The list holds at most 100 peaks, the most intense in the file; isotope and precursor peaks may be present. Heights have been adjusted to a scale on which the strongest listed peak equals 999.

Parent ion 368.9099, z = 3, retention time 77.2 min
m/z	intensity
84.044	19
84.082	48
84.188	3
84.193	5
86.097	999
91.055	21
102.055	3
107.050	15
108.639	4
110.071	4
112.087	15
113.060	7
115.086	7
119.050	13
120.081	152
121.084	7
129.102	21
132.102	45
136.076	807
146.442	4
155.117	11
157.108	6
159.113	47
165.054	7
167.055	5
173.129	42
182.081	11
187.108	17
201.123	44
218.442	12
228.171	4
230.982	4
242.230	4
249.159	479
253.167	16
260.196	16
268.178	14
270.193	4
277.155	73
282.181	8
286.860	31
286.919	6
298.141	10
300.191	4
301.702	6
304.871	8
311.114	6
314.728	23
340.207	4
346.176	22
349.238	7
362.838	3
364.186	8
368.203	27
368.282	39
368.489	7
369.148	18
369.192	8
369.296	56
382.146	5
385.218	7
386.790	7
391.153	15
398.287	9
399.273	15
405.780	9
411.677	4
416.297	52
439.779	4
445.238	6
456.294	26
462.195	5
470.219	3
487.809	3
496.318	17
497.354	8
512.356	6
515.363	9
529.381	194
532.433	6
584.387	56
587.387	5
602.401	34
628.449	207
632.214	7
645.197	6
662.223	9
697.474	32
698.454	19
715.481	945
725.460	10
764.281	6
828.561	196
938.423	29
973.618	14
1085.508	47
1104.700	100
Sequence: LYLSVIRKI (confidence 99%)
PTMs: none
Elemental formula: C53H93N13O12
Theoretical neutral mass: 1103.7067 Da
Mass error: +1.1 ppm
Cleavages seen: 8 of 8
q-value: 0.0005
Protein match: Ceramide transfer protein (CERT1, Q9Y5P4)
Location: 507-515
Taxon: Homo sapiens
Precursor neutral mass: 1103.708 Da
Order not fixed by the main ion series: none
Peak labels: [(84.082, "imm(K-NH3)"), (86.097, "imm(L/I)"), (112.087, "imm(R-NH3)"), (132.102, "y1"), (136.076, "imm(Y)"), (159.113, "int(SV-CO)"), (173.129, "int(LS-CO)"), (187.108, "int(SV)"), (201.123, "int(LS)"), (249.159, "a2"), (260.196, "y2"), (270.193, "int(IR)"), (277.155, "b2"), (282.181, "int(LSV-H2O)"), (300.191, "int(LSV)"), (314.728, "y5++"), (346.176, "int(YLS-H2O)"), (349.238, "y6-H2O++"), (364.186, "int(YLS)"), (398.287, "y3-H2O"), (399.273, "y3-NH3"), (405.780, "y7-H2O++"), (416.297, "y3"), (456.294, "int(SVIR)"), (487.809, "y8-NH3++"), (496.318, "y8++"), (497.354, "int(VIRK)"), (512.356, "y4-NH3"), (529.381, "y4"), (628.449, "y5"), (697.474, "y6-H2O"), (698.454, "y6-NH3"), (715.481, "y6"), (828.561, "y7"), (973.618, "b8")]

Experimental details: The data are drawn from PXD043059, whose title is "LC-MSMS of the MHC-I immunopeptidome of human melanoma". The biological source of the sample is Homo sapiens. The sample: extract: MHC class I immunoprecipitated peptides. No protease step here; the peptides were measured undigested. The mass spectrometer was orbitrap.